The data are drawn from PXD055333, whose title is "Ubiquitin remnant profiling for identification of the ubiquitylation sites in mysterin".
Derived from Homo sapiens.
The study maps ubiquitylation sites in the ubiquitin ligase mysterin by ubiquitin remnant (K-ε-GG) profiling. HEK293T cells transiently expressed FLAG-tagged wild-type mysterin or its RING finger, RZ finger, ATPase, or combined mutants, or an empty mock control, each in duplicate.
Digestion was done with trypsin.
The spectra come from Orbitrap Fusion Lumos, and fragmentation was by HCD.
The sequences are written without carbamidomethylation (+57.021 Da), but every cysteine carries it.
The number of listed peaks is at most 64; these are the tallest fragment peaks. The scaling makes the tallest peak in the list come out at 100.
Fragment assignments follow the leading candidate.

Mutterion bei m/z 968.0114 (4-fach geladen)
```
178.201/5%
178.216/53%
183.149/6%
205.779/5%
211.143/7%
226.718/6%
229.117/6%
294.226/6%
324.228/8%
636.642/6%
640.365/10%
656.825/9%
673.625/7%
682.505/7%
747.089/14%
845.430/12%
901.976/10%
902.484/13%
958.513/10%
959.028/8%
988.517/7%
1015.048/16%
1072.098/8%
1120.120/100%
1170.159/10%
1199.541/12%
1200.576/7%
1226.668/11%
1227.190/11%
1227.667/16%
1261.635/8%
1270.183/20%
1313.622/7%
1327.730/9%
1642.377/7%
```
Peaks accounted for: 183.149 [int(PI-CO)], 211.143 [int(PI)], 229.117 [b2+], 324.228 [int(PIL)], 640.365 [b6+], 747.089 [y19+++], 845.430 [y14++], 901.976 [y15++], 902.484 [y15++ iso1], 958.513 [y16++], 1015.048 [y17++], 1120.120 [y19++], 1199.541 [b11-H2O+], 1226.668 [y21++], 1270.183 [y22++], 1313.622 [b12-NH3+]
Best match: VELNALMTDETISNVPILILGNK(+114.04)IDRTDAISEEK - fair, 75% / VELNALMTDETISNVPILILGNKIDRTDAISEEK(+114.04) - speculative, 15%
Too few site-determining ions to place the modification firmly.